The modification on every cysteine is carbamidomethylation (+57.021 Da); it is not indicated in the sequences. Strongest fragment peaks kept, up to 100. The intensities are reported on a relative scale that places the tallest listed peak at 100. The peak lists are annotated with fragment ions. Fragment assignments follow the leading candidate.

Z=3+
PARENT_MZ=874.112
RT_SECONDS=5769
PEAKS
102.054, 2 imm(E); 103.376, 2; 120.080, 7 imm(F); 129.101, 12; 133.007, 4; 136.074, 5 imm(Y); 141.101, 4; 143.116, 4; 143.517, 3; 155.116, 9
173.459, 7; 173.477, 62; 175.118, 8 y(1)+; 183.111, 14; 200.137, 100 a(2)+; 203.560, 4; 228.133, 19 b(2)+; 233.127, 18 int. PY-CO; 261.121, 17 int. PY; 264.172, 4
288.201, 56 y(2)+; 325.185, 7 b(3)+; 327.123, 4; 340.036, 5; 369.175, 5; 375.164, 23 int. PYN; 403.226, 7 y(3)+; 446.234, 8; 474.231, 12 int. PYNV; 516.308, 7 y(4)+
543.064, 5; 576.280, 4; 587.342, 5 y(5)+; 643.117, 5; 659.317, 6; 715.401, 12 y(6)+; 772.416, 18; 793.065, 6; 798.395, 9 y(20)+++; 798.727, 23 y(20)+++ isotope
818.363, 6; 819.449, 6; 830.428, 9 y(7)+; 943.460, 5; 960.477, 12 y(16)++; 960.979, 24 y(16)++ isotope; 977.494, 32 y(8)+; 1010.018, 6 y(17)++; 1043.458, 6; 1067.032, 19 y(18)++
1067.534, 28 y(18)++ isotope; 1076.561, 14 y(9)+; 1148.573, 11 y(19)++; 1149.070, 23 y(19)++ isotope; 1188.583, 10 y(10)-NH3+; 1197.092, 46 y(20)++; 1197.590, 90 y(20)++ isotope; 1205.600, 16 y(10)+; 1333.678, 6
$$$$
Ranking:
- NLPYNVTQDELKEVFDQAIDIR (confident)
Modified residues: none
Monoisotopic mass: 2619.3180 Da
Intensity explained: 75%
Backbone bonds with an ion: 15 of 21
Precursor neutral mass: 2619.314 Da
Order taken from the database: N1-L2, T7-K12

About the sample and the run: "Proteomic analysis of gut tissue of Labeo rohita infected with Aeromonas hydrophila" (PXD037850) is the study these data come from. In terms of species, the sample is from Labeo rohita. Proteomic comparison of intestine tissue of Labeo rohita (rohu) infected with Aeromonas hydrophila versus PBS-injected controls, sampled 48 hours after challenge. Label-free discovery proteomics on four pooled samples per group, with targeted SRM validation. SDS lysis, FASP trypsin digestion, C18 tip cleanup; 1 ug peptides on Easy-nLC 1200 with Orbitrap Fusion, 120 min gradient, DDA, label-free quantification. Experimental condition: material: intestine tissue; treatment: vehicle (PBS injection); time: 48 hours post infection. Cleavage enzyme: trypsin. The mass spectrometer used was Orbitrap Fusion, with HCD as the fragmentation method.